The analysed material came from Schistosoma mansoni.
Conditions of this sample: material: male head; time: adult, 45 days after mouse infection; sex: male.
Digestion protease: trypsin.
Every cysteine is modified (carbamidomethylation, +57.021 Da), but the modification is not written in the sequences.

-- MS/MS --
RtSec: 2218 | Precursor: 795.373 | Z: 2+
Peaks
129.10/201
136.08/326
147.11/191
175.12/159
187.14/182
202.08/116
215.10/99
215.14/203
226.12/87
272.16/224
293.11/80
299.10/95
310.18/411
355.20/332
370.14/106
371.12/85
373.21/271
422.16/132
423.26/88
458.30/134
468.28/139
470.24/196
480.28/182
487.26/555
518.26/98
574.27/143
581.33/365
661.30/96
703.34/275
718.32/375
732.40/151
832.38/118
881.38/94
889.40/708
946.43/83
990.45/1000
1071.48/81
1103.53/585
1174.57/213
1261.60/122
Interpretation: VDNSALTGESEPQSR
Conf.: 99%
Formula: C63H104N20O28
Monoisotopic mass: 1588.7329 Da
Matched intensity: 56%
Neutral mass: 1588.731 Da
Order taken from the database: V1-D2, S10-E11, P12-S14
Annotation: 175.12 (y1), 187.14 (int(LT-CO)), 202.08 (int(NS)), 215.10 (b2), 215.14 (int(LT)), 226.12 (int(PQ)), 272.16 (int(SAL)), 373.21 (int(SALT)), 470.24 (y4-NH3), 487.26 (y4), 703.34 (y6), 832.38 (y7), 889.40 (y8), 990.45 (y9), 1103.53 (y10), 1174.57 (y11), 1261.60 (y12)